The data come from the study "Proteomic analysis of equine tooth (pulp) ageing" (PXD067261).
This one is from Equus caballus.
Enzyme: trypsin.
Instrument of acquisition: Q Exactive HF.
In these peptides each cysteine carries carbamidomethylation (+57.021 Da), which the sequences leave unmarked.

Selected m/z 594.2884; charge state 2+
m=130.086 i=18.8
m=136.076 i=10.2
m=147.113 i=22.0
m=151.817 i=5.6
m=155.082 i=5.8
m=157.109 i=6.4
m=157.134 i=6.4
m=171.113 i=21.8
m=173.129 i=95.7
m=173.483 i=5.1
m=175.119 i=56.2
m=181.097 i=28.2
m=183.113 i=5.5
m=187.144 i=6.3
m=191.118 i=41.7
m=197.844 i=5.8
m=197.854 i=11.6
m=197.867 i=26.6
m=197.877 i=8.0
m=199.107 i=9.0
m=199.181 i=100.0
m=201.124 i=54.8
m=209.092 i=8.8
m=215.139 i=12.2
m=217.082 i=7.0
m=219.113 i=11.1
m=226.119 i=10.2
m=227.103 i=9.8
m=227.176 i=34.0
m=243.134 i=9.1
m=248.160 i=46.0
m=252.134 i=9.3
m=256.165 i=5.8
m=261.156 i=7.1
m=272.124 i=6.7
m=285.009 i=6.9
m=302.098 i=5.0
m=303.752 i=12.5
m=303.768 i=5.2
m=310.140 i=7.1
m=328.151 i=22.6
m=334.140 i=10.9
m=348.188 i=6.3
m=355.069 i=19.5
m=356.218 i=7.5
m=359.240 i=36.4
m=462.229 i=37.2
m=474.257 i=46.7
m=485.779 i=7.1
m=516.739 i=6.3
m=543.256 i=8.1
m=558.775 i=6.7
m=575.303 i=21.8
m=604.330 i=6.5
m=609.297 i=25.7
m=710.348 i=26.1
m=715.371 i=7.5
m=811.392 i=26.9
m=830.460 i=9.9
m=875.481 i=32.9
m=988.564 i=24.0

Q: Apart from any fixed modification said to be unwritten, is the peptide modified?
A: Yes. To report: cyclisation to pyroglutamate on the N-terminus.

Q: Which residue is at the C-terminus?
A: Residue: lysine (K).

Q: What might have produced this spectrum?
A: [Gln->pyro-Glu]-QPAPTTFGGSNK (99%)

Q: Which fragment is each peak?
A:
130.086,y1-NH3
147.113,y1
181.097,a2
209.092,b2
252.134,a3
261.156,y2
348.188,y3
462.229,y5
609.297,y6
710.348,y7
811.392,y8
Likely also present: LLEAAITPETK, charge 2, m/z 593.34; its peaks: b2 227.176, y2 248.160, b3 356.218, y4 474.257, y5 575.303, y8 830.460